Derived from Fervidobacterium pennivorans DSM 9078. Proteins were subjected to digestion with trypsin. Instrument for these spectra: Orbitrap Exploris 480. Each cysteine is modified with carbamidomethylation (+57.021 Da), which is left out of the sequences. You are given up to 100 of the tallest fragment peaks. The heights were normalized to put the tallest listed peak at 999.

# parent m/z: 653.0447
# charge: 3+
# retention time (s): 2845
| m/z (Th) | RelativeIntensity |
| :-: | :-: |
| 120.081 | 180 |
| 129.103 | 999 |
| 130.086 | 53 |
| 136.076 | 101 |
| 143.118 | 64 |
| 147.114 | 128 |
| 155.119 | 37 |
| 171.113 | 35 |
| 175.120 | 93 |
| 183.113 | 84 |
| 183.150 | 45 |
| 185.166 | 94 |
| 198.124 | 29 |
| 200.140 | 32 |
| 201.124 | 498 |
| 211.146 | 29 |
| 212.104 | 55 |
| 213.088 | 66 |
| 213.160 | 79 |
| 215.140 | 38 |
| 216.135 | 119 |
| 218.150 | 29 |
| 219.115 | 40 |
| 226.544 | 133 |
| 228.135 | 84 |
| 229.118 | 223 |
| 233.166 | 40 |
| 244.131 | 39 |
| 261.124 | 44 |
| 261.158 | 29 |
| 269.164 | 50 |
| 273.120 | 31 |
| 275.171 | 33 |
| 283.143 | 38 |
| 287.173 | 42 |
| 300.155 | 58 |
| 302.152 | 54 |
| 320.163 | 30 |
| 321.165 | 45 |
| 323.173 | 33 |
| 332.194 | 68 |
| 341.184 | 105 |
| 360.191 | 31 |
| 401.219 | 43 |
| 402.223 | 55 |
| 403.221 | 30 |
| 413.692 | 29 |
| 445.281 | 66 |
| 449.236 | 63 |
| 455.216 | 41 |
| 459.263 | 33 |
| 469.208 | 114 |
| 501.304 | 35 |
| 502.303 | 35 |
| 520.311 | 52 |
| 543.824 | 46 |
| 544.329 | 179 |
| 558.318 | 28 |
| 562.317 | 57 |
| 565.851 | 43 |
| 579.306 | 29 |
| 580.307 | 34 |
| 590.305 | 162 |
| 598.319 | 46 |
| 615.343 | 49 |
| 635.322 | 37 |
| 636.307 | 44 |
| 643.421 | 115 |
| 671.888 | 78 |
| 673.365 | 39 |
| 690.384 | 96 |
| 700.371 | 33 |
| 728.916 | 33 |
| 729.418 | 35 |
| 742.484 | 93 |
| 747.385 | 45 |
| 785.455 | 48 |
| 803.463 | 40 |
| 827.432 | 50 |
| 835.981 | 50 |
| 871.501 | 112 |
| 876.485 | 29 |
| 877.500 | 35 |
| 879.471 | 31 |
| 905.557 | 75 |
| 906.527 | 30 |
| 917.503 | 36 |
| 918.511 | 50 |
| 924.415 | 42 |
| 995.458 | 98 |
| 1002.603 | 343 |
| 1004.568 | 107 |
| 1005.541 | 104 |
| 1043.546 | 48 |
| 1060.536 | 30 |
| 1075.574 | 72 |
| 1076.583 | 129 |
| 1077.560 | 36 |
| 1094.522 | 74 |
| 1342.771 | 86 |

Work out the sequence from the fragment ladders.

Precursor: m/z 653.0447; charge: 3+; neutral mass: 1956.112 Da.

The y ladder begins at 19.018 (water plus a proton) and is read from the C-terminus:
y1 147.114: +128.096 = K
y2 218.150: +71.036 = A
y3 275.171: +57.021 = G
y4 332.194: +57.023 = G
y5 445.281: +113.087 = L/I
y7 643.421: +198.140 = possibly V + V
y8 742.484: +99.063 = V
y9 905.557: +163.073 = Y
y10 1002.603: +97.046 = P
y 1342.771: +340.168 = a gap, left open
What is left from the last y ion to MH+: 614.35 = a gap, left open

Here is the b series, read from the N-terminus and starting from a proton (1.007):
b2 216.135: +215.128 = a gap that fits K + S (order open)
b3 287.173: +71.038 = A
b5 501.304: +214.131 = a gap that fits L/I + T (order open)
b6 615.343: +114.039 = N
b8 827.432: +212.089 = a gap that fits D + P (order open)

From b 827.432, y 1002.603 and the neutral mass: 128.09 = K

So far the sequence reads <215.128>A<214.131>N<212.089>KPYV<198.140>LGGAK, with masses in place of the unread parts. L stands for leucine or isoleucine, which have the same mass.

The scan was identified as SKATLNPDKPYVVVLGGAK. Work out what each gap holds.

215.128: SK, 215.127 by calculation
214.131: TL, 214.132 by calculation
212.089: PD, 212.080 by calculation
198.140: VV, 198.137 by calculation
The peptide's calculated mass is 1956.104 Da.

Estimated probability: 99%
Peak assignments: {"y1-H2O": 129.10, "y2-NH3": 201.12, "y10": 1002.60, "y1": 147.11, "b2": 216.14, "y7": 643.42, "y17^2": 871.50, "int. PDK": 341.18, "immonium Y": 136.08, "y8": 742.48, "y13": 1342.77, "int. LGG": 228.14, "y13^2": 671.89, "y9": 905.56, "y4": 332.19, "y5": 445.28, "y1-NH3": 130.09, "y16^2": 835.98, "b3-H2O": 269.16, "b8": 827.43, "b6": 615.34, "y15^2": 785.46, "b6-NH3": 598.32, "y11^2": 565.85, "b3": 287.17, "b5": 501.30, "y14^2 13C": 729.42, "int. PYVV": 459.26, "y3": 275.17, "y14^2": 728.92, "int. PDKPYV": 700.37, "y2-H2O": 200.14, "int. PYV": 360.19, "b2-H2O": 198.12, "y2": 218.15}